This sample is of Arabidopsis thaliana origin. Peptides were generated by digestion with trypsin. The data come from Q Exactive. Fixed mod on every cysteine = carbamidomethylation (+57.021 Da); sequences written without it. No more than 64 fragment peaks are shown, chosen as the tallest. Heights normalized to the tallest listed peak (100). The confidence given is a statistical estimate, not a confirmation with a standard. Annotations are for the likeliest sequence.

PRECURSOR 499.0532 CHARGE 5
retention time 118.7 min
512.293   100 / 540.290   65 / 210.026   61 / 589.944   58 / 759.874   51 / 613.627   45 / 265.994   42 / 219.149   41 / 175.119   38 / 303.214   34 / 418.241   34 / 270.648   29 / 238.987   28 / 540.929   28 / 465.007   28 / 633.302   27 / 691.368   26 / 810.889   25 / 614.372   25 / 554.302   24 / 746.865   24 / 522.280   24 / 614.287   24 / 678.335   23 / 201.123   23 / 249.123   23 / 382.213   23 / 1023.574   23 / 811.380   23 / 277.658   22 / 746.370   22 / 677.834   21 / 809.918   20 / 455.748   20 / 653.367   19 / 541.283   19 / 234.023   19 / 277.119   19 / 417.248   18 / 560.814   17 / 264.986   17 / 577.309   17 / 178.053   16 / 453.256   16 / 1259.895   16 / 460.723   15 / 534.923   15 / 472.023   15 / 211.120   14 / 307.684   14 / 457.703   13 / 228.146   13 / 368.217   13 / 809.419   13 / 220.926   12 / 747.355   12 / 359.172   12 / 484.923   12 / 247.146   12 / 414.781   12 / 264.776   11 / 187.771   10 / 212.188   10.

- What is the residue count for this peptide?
  Peptide length = 21 residues.

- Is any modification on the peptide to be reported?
  No.

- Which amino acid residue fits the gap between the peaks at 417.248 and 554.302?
  The spacing of 137.054 matches histidine (H), whose residue mass is 137.059.

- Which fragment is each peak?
  175.119 [y1] | 211.120 [b2-17] | 228.146 [b2] | 270.648 [b5(2+)] | 277.658 [y4(2+)] | 417.248 [y3] | 453.256 [b4] | 512.293 [a5] | 522.280 [b5-18] | 540.290 [b5] | 540.929 [y13(3+)] | 554.302 [y4] | 589.944 [y14(3+)] | 613.627 [y15(3+)] | 653.367 [b6] | 677.834 [y11(2+)] | 678.335 [y11(2+)+i] | 691.368 [y5] | 746.370 [y12(2+)] | 810.889 [y13(2+)]

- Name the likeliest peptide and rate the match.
  ARPQSLAFEHSDRAAYHHLER - 99%

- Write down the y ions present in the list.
  y1, y3, y4, y5, y11, y12, y13, y14 and y15.

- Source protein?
  At4g10100 (At4g10110, Q8GW25), residues 100 to 120 (not unique: other genes encoding it, 1).

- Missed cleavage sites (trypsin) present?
  The sequence shows 1: after R13.

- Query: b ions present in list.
  b2, b4, b5 and b6.